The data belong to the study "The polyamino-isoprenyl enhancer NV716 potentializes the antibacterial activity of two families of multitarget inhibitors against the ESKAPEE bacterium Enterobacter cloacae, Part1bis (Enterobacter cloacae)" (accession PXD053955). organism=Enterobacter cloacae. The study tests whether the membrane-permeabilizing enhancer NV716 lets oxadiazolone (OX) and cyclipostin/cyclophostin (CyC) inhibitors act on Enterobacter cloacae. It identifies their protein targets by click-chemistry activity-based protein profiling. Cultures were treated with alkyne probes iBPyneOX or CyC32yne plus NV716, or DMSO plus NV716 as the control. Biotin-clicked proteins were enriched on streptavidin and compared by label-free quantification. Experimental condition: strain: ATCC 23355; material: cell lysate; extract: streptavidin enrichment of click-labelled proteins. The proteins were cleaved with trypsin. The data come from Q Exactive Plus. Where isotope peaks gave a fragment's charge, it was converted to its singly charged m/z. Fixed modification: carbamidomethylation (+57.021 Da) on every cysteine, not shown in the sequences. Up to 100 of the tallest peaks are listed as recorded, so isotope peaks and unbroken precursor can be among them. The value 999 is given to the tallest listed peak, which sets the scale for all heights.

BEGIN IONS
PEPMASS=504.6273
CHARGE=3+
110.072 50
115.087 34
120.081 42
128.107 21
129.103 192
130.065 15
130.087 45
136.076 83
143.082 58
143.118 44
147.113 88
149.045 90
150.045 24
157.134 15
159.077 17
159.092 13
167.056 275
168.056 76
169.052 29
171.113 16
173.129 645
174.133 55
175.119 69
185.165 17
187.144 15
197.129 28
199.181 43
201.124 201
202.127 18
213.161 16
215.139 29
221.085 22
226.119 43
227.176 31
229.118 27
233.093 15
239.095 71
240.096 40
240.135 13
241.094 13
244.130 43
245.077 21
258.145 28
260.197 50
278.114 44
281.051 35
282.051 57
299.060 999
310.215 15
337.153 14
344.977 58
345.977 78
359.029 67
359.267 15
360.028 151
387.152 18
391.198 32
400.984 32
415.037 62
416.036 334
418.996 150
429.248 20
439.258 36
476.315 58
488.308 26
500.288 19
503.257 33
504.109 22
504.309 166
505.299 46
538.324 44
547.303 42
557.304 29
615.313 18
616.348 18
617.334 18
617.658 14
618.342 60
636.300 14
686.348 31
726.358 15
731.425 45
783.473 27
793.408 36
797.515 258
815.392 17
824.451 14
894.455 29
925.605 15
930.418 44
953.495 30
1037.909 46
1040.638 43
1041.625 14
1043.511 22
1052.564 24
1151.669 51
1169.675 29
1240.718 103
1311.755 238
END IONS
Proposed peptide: SLAAEDKPLVEVLK
ID confidence: near certain
Runners-up: none close
Precursor mass error: -0.4 ppm | Intensity explained: 32% | Bonds covered: 10 of 13 | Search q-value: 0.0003 | Source protein: 2',3'-cyclic-nucleotide 2'-phosphodiesterase/3'-nucleotidase (HWQ14_02480, A0A7H8U9R9) | Precursor neutral mass: 1510.860 Da | Residues whose order the peaks leave open: S1-L2, P8-V10
Assigned peaks: y1 = 147.113 | y2 = 260.197 | y3 = 359.267 | y4 = 488.308 | y7 = 797.515 | y8 = 925.605 | y9 = 1040.638 | y10 = 1169.675 | y11 = 1240.718 | y12 = 1311.755 | b2 = 201.124 | y1-H2O = 129.103 | y1-NH3 = 130.087 | y10-H2O = 1151.669 | a2 = 173.129 | internal PLV = 310.215 | internal AAED = 387.152 | internal PLVE = 439.258 | internal PLVEV = 538.324 | a2 isotope = 174.133 | b2 isotope = 202.127